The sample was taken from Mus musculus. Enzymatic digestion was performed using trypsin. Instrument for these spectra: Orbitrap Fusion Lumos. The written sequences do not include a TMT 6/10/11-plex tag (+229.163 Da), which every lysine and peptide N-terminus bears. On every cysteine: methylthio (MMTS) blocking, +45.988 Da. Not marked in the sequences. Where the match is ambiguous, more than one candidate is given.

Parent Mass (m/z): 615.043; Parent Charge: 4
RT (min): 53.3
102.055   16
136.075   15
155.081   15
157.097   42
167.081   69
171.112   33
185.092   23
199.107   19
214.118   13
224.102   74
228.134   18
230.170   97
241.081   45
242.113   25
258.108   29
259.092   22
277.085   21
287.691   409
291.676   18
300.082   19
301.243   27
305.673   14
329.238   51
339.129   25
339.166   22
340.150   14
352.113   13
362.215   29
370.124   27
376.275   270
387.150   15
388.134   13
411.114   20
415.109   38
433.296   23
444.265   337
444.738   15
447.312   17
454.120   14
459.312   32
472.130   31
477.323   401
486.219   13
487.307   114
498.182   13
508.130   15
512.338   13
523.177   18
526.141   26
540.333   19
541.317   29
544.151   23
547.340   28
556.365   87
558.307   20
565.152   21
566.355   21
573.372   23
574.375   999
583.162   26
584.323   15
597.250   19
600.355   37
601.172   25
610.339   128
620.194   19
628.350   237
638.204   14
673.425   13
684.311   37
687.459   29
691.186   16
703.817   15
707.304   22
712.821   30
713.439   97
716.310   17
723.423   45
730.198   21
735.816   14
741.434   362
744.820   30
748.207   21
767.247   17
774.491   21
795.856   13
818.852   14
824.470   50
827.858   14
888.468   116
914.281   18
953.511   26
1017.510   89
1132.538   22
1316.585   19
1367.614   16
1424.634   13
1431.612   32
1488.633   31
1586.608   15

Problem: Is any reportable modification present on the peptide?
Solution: Yep: oxidation on M6 and phosphorylation on S9.

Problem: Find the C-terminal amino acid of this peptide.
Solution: K (lysine).

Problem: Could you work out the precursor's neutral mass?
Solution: By the relation M = (m/z − 1.00728) × 4, M is 2456.143 Da.

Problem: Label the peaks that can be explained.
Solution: 376.275 = y1, 477.323 = y2, 574.375 = y3, 287.691 = y3^2+, 687.459 = y4, 774.491 = y5, 329.238 = b1, 444.265 = b2, 541.317 = b3, 628.350 = b4, 741.434 = b5, 888.468 = b6, 1017.510 = b7, 1132.538 = b8, 1586.608 = b12, 459.312 = y2-H2O, 556.365 = y3-H2O, 610.339 = b4-H2O, 723.423 = b5-H2O, 824.470 = b6-CH4SO, 953.511 = b7-CH4SO, 1316.585 = b10-H3PO4, 1431.612 = b11-H3PO4, 1488.633 = b12-H3PO4, 301.243 = a1, 600.355 = a4, 713.439 = a5, 155.081 = internal-GP, 157.097 = internal-PS-CO, 167.081 = internal-PS-H2O, 171.112 = internal-PT-CO, 185.092 = internal-PS, 199.107 = internal-PT, 224.102 = internal-GPS-H2O, 242.113 = internal-GPS, 277.085 = internal-M[+15.9949]E, 102.055 = E immonium, 230.170 = tag ion

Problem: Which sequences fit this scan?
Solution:
1) VDPSLM[+15.9949]EDS[+79.9663]DDGPSLPTK, 99%

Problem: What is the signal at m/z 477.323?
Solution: The ion observed at m/z 477.323 is y2. It represents the last 2 residues (TK), charge 1+.

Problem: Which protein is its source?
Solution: Protein RER1 (Rer1, Q9CQU3), residues 87 to 104.

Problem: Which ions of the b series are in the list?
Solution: b1, b2, b3, b4, b5, b6, b7, b8 and b12.